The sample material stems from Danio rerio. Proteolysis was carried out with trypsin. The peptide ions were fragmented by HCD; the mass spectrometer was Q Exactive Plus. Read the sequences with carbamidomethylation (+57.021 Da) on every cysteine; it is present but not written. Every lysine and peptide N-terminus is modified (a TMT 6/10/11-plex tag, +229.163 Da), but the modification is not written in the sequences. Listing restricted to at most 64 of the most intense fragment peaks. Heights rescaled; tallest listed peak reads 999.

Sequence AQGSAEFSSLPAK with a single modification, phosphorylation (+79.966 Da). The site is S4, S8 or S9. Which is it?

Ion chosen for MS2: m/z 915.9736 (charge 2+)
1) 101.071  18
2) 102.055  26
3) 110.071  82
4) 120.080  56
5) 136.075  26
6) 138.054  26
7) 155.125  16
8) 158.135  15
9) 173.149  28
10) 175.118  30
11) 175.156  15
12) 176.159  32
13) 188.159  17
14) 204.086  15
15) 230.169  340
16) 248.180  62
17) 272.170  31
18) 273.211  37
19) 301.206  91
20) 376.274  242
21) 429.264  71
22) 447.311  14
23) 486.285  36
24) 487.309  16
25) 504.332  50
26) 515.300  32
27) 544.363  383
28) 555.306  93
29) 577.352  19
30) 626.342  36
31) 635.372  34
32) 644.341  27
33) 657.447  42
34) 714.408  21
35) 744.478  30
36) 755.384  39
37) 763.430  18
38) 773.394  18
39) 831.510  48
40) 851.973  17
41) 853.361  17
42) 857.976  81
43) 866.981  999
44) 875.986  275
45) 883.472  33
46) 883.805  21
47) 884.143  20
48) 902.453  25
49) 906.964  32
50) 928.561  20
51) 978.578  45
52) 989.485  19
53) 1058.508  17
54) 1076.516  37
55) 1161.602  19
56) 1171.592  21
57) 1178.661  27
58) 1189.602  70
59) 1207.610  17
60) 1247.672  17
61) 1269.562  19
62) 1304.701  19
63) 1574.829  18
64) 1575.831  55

Site assignment: S4 (AQGS[Phospho]AEFSSLPAK). The assignment to S4 agrees with y6 at 831.510, y7 at 978.578 and y9 at 1178.661, while the assignment to S8 does not. A fit to y5 at 744.478, y6 at 831.510 and y7 at 978.578 is obtained with S4 and not with S9.

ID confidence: high, 99%
Explained peaks: 101.071 is imm. Q; 102.055 is imm. E; 120.080 is imm. F; 230.169 is whole tag; 273.211 is a1; 301.206 is b1; 376.274 is y1; 429.264 is b2; 447.311 is y2; 486.285 is b3; 544.363 is y3; 555.306 is b4-H3PO4; 626.342 is b5-H3PO4; 657.447 is y4; 744.478 is y5; 755.384 is b6-H3PO4; 831.510 is y6; 853.361 is b6; 866.981 is prec-H3PO4 2+; 902.453 is b7-H3PO4; 906.964 is prec-H2O 2+; 978.578 is y7; 989.485 is b8-H3PO4; 1076.516 is b9-H3PO4; 1178.661 is y9; 1189.602 is b10-H3PO4; 1247.672 is y10-H3PO4; 1269.562 is b10-H2O; 1304.701 is y11-H3PO4